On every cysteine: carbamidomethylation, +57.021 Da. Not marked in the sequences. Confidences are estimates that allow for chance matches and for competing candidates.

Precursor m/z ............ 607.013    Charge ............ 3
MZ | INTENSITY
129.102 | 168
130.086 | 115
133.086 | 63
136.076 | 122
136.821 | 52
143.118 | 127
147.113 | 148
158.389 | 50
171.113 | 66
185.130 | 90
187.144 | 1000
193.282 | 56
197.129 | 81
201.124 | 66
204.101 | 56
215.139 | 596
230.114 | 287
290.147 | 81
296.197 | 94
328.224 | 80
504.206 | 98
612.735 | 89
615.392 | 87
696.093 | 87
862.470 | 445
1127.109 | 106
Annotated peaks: 147.113 -> y1, 862.470 -> y7, 215.139 -> b2, 328.224 -> b3, 129.102 -> y1-H2O, 130.086 -> y1-NH3, 197.129 -> b2-H2O, 187.144 -> a2, 201.124 -> int(LS), 230.114 -> int(QT), 504.206 -> int(PYQD), 136.076 -> Y immonium
Candidate: TLLLSLQTSPYQDIVK
Probability correct: 0.90
Modified residues: none
Monoisotopic mass: 1818.0139 Da
Matched intensity: 74%
Bond coverage: 4 of 15
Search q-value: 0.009
Observed mass: 1818.017 Da
Residues the ladder does not order: T1-L2, L4-S9, P10-V15

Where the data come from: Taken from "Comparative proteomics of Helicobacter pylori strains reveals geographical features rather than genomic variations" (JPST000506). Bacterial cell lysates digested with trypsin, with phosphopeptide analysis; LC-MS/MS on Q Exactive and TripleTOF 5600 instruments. Experimental condition: organism: Helicobacter pylori. The peptides come from proteins digested with trypsin.